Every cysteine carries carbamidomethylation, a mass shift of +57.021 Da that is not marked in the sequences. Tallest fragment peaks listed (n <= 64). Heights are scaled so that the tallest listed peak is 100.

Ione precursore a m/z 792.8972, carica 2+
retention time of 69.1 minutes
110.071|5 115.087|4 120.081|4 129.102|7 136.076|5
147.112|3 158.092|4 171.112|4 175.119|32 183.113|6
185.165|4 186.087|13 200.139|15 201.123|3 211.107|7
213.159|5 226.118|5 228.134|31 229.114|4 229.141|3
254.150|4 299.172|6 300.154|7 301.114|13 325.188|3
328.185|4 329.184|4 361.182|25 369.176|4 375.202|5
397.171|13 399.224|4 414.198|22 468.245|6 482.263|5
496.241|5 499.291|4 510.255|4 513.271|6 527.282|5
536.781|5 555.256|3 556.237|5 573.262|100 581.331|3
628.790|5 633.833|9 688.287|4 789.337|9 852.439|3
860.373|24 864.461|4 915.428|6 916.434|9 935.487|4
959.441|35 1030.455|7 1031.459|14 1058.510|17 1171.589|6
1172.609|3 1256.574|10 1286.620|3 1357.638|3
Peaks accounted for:
- 175.119: y1
- 361.182: y3
- 573.262: y5
- 688.287: y6
- 789.337: y7
- 860.373: y8
- 959.441: y9
- 1058.510: y10
- 1171.589: y11
- 1286.620: y12
- 228.134: b2
- 299.172: b3
- 414.198: b4
- 527.282: b5
- 158.092: y1-NH3
- 555.256: y5-H2O
- 556.237: y5-NH3
- 211.107: b2-NH3
- 397.171: b4-NH3
- 510.255: b5-NH3
- 200.139: a2
- 171.112: int. VA
- 185.165: int. LV-CO
- 186.087: int. NA
- 213.159: int. LV
- 300.154: int. ADL
- 301.114: int. NAD
- 328.185: int. DLV
- 399.224: int. ADLV
Potential peptides:
- LNADLVVATDPDADR	99%
Share of listed intensity explained: 70% | Cleavages seen: 11 of 14 | Neutral mass: 1583.780 Da | Stretches of unproven order: L1-N2, P11-D12, A13-D14

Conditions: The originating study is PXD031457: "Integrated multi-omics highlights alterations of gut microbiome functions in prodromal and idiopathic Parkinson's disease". The protease used was trypsin. Recorded on Q Exactive HF.